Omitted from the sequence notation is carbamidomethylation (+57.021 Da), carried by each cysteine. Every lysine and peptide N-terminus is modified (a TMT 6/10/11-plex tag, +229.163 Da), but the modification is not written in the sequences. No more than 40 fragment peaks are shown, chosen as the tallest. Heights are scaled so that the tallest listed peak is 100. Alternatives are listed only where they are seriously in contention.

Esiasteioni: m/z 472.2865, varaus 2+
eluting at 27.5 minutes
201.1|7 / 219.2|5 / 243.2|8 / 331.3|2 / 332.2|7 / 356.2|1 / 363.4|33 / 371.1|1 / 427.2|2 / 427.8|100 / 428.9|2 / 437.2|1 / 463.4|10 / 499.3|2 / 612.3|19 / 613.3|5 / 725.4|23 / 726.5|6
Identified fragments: 219.2 is y2+, 332.2 is y3+, 331.3 is b1+, 499.3 is b3+, 612.3 is b4+, 725.4 is b5+, 201.1 is y2-H2O+, 427.2 is y4-H2O+, 463.4 is precursor-H2O++, 726.5 is b5+ M+1
Best match: TPAILEA (confident)
PTMs: only the fixed ones
Error: -0.5 ppm
Matched intensity: 36%
Backbone bonds with an ion: 4 of 6
Protein: Catenin delta-1 (CTNND1, O60716)
Protein's organism: Homo sapiens
Peptide ends: one end was not made by the enzyme

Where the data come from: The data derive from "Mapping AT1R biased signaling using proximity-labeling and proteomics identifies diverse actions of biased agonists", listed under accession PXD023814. Sampled organism(s): Homo sapiens. Conditions of this sample: material: cells (streptavidin-enriched proximity-labeled proteins); genotype: doxycycline-inducible AT1R-APEX overexpression; extract: biotin-streptavidin enrichment; method: TMT multiplexed labeling, Orbitrap. Digested with trypsin. Fragment ions were generated by CID. Fragment masses are of low resolution, good to about 0.5 m/z.